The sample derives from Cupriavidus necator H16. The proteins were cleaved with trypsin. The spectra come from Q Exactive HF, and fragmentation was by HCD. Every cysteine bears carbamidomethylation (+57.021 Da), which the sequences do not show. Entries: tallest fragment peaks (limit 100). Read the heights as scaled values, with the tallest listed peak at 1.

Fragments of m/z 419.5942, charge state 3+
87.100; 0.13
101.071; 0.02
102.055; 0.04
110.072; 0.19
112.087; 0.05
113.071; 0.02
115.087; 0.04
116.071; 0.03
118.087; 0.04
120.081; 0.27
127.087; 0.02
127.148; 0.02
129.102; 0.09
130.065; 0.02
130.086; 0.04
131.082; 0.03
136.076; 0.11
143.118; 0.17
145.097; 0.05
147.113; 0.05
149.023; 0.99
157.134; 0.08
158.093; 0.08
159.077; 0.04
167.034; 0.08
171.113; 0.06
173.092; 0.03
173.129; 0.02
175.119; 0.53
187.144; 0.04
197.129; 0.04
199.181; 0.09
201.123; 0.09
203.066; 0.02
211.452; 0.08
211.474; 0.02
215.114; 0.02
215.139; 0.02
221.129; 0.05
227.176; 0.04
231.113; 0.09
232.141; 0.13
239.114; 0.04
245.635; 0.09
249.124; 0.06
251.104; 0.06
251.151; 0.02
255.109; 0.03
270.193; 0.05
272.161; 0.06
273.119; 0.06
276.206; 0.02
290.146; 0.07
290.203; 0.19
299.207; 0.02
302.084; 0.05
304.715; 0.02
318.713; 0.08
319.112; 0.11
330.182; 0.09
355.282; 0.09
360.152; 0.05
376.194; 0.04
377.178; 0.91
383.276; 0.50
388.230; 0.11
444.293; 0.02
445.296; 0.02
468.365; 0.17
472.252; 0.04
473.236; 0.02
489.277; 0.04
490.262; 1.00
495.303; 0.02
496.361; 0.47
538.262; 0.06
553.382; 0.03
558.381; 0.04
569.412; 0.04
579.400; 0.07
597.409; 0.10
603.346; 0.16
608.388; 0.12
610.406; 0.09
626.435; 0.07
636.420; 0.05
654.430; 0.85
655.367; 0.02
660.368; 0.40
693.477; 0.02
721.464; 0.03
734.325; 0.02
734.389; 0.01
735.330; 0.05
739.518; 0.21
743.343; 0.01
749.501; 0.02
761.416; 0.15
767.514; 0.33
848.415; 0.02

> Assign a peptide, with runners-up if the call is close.
RILITGLLSN[Deamidated]R
Match confidence: secure

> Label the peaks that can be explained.
490.26 = y(4) | 377.18 = y(3) | 654.43 = b(6) | 175.12 = y(1) | 383.28 = b(3) | 496.36 = b(4) | 660.37 = y(6) | 767.51 = b(7) | 739.52 = a(7) | 290.20 = b(5)-H2O++ | 468.37 = a(4) | 143.12 = internal GL-CO | 603.35 = y(5) | 761.42 = y(7) | 597.41 = b(5) | 201.12 = internal LS | 355.28 = a(3) | 199.18 = internal IL-CO | 245.64 = y(4)++ | 318.71 = b(6)-H2O++ | 158.09 = y(1)-NH3 | 579.40 = b(5)-H2O | 626.44 = a(6) | 290.15 = y(2) | 272.16 = internal ITG | 273.12 = y(2)-NH3 | 171.11 = internal GL | 360.15 = y(3)-NH3 | 636.42 = b(6)-H2O | 112.09 = imm. R-NH3 | 270.19 = b(2) | 159.08 = internal TG | 187.14 = internal IT-CO | 472.25 = y(4)-H2O | 569.41 = a(5) | 227.18 = internal IL | 197.13 = internal IT-H2O | 131.08 = internal TG-CO | 173.13 = internal LS-CO | 473.24 = y(4)-NH3 | 299.21 = b(5)++ | 749.50 = b(7)-H2O | 215.14 = internal IT | 203.07 = internal SN[Deamidated] | 127.09 = b(2)-NH3++